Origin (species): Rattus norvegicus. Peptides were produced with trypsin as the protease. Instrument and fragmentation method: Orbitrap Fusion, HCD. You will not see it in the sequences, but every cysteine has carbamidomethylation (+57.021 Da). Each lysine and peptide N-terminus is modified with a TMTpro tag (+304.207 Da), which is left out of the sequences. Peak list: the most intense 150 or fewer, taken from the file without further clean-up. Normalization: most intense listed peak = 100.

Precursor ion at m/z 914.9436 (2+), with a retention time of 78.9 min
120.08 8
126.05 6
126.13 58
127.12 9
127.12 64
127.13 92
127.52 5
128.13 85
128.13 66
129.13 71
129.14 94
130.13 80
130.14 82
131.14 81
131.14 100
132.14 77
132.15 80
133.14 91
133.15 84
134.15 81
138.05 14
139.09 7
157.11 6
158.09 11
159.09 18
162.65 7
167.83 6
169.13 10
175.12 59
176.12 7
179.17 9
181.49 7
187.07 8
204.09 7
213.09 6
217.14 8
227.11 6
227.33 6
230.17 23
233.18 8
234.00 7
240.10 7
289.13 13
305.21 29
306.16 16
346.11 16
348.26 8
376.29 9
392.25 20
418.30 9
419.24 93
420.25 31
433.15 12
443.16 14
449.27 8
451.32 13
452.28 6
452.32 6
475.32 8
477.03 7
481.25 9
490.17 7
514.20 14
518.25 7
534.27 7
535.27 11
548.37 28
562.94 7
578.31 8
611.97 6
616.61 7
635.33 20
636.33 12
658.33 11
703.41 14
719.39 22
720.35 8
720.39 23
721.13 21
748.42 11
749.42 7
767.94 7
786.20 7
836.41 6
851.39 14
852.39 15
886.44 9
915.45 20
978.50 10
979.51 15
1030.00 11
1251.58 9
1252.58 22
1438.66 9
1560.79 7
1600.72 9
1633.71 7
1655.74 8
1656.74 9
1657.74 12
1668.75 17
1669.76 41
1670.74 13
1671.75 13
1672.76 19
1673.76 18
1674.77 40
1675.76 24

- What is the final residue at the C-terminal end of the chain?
  R, that is, arginine.

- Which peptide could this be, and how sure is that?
  1) SGEGITEMWDIMR	0.99

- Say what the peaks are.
  126.13 [tag reporter], 127.12 [tag reporter], 127.12 [tag reporter], 127.13 [tag reporter], 128.13 [tag reporter], 128.13 [tag reporter], 129.13 [tag reporter], 129.14 [tag reporter], 130.13 [tag reporter], 130.14 [tag reporter], 131.14 [tag reporter], 131.14 [tag reporter], 132.14 [tag reporter], 132.15 [tag reporter], 133.14 [tag reporter], 133.15 [tag reporter], 134.15 [tag reporter], 157.11 [y1-18], 158.09 [y1-17], 159.09 [imm W], 175.12 [y1], 176.12 [y1 iso1], 289.13 [y2-17], 305.21 [intact tag], 306.16 [y2], 392.25 [b1], 419.24 [y3], 420.25 [y3 iso1], 433.15 [internal-MWD], 449.27 [b2], 534.27 [y4], 578.31 [b3], 635.33 [b4], 636.33 [b4 iso1], 720.35 [y5], 748.42 [b5], 749.42 [b5 iso1], 851.39 [y6], 852.39 [y6 iso1], 978.50 [b7], 1251.58 [y10]

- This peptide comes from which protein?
  Metabolism of cobalamin associated A (Mmaa, A0ABK0LT57), residues 338 to 350.

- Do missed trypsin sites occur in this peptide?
  No site was missed.

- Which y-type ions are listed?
  y1, y2, y3, y4, y5, y6 and y10.

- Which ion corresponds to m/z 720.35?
  That peak, m/z 720.35, is y5: the last 5 residues (WDIMR), charge 1+.